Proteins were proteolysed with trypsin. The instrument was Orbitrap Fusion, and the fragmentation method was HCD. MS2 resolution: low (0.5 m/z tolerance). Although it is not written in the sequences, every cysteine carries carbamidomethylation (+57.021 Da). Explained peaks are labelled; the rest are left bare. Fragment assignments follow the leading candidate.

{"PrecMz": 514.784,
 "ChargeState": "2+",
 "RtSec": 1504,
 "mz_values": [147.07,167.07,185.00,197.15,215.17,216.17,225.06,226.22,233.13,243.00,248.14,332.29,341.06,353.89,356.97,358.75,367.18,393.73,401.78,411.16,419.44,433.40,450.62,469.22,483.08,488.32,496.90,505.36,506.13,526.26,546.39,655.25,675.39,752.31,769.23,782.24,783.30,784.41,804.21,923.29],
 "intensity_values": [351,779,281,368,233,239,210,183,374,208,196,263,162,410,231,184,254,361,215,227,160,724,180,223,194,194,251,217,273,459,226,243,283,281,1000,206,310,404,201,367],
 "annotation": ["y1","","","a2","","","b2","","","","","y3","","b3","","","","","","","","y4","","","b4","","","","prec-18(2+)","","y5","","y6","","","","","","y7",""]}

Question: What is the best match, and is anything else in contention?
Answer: [Gln->pyro-Glu]-QLEELTGKK
Assignment confidence: high, 99%

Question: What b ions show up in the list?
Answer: b2, b3 and b4.